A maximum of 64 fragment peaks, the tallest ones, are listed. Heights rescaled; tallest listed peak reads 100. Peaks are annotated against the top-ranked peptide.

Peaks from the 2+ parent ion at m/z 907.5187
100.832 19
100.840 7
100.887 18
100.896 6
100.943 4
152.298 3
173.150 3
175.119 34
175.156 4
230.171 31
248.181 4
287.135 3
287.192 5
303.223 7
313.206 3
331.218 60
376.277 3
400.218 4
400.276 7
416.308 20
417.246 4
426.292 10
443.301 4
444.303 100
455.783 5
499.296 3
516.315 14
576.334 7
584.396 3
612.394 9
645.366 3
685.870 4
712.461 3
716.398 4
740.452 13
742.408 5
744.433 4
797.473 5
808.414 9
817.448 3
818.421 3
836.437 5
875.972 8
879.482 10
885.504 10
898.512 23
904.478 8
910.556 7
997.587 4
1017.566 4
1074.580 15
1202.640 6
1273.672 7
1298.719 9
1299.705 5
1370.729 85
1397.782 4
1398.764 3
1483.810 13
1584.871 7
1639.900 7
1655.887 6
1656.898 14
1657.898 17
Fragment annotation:
y1 +R 175.119
y3 +LE 417.246
y4 +V 516.315
y5 +E 645.366
y6 +A 716.398
y7 +T 817.448
y8 +S 904.478
y9 +L 1017.566
y10 +G 1074.580
y11 +Q 1202.640
y12 +A 1273.672
y13 +P 1370.729
y13^2 685.870
y14 +L 1483.810
y14^2 742.408
b1 +(+229.16)-T 331.218
b2 +L 444.303
b4 +PA 612.394
b5 +Q 740.452
b6 +G 797.473
b7 +L 910.556
b8 +S 997.587
b11 +TAE 1298.719
b12 +V 1397.782
b14 +LE 1639.900
y2-NH3 287.135
y3-NH3 400.218
b2-H2O 426.292
a1 303.223
a2 416.308
a4 584.396
a5 712.461
p-H2O^2 898.512
cleaved tag 230.171
First choice: (+229.16)-TLPAQGLSTAEVLER (very strong)
Molecular formula: C76[13C]4H137N20[15N]O26
Matched intensity: 72%
Backbone bonds with an ion: 13 of 14
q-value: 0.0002
Protein: Sphingosine-1-phosphate lyase 1 (Sgpl1, Q8CHN6)
Protein's organism: Rattus norvegicus
Neutral mass: 1813.023 Da
Order taken from the database: L13-E14

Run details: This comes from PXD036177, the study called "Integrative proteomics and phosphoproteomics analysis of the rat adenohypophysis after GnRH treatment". Organism of origin: Rattus norvegicus. Conditions of this sample: material: adenohypophysis; multiplexed conditions: negative control and GnRH (gonadorelin) treated. The protease here was trypsin. Which instrument and fragmentation? Q Exactive HF and HCD.